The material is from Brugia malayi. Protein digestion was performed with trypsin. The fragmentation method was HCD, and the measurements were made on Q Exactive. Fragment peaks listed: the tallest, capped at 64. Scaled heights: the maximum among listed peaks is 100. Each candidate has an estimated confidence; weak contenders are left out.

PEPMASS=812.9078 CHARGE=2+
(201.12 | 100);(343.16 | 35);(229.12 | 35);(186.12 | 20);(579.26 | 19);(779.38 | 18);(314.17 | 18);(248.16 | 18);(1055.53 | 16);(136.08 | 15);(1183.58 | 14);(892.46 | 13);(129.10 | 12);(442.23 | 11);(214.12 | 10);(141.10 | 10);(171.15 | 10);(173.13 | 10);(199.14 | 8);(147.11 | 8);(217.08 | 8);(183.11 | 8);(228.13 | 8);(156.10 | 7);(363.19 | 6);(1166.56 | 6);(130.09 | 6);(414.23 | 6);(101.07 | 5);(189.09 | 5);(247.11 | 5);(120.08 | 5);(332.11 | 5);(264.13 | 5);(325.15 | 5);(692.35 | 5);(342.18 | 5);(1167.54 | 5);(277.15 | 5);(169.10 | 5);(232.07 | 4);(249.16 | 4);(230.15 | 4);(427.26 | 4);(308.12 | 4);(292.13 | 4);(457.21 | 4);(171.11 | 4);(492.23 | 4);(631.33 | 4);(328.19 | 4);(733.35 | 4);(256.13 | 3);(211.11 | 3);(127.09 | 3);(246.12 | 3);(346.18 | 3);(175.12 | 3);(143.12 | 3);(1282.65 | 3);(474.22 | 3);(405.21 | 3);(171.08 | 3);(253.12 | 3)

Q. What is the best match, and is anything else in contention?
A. DINVQYLSISEDTK (prob. 0.99)

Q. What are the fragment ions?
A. 101.07 (Q immonium) | 129.10 (y1-H2O) | 130.09 (y1-NH3) | 136.08 (Y immonium) | 147.11 (y1) | 186.12 (int NV-CO) | 189.09 (int SE-CO) | 201.12 (a2) | 211.11 (b2-H2O) | 214.12 (int NV) | 217.08 (int SE) | 228.13 (int IN) | 229.12 (b2) | 230.15 (y2-H2O) | 248.16 (y2) | 249.16 (int YL-CO) | 264.13 (int QY-CO) | 277.15 (int YL) | 292.13 (int QY) | 325.15 (b3-H2O) | 332.11 (int SED) | 342.18 (int NVQ) | 343.16 (b3) | 363.19 (y3) | 405.21 (int QYL) | 414.23 (a4) | 442.23 (b4) | 474.22 (y4-H2O) | 492.23 (y4) | 579.26 (y5) | 692.35 (y6) | 733.35 (b6) | 779.38 (y7) | 892.46 (y8) | 1055.53 (y9) | 1166.56 (y10-NH3) | 1183.58 (y10) | 1282.65 (y11)

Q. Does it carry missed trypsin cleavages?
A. There are none.